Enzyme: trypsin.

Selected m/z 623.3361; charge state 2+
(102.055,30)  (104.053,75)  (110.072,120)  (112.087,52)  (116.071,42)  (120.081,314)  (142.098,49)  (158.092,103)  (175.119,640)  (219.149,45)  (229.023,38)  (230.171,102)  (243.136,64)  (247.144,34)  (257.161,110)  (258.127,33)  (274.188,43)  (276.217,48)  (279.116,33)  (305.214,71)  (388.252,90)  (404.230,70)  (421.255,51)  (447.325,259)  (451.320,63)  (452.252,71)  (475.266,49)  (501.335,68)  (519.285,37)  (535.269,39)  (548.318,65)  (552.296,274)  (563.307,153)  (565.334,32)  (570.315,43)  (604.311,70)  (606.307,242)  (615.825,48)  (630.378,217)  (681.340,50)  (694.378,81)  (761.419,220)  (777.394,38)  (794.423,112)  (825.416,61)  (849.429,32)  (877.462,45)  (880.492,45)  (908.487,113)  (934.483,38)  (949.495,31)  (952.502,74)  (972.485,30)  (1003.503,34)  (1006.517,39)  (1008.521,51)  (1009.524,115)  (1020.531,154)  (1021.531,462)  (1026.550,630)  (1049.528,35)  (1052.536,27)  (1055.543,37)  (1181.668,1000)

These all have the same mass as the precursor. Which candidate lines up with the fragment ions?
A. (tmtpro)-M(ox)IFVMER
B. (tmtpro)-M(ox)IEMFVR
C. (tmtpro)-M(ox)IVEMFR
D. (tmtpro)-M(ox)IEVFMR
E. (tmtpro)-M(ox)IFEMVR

B

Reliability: near certain, 99%
Matched peaks: 175.12 is y1 +R, 274.19 is y2 +V, 421.26 is y3 +F, 552.30 is y4 +M, 681.34 is y5 +E, 794.42 is y6 +I, 452.25 is b1 +(tmtpro)-M(ox), 565.33 is b2 +I, 694.38 is b3 +E, 825.42 is b4 +M, 972.49 is b5 +F, 158.09 is y1-NH3, 257.16 is y2-NH3, 404.23 is y3-NH3, 535.27 is y4-NH3, 777.39 is y6-NH3, 501.34 is b2-CH4SO, 630.38 is b3-CH4SO, 761.42 is b4-CH4SO, 908.49 is b5-CH4SO, 102.06 is immonium E, 104.05 is immonium M, 112.09 is immonium R-NH3, 120.08 is immonium F, 305.21 is cleaved tag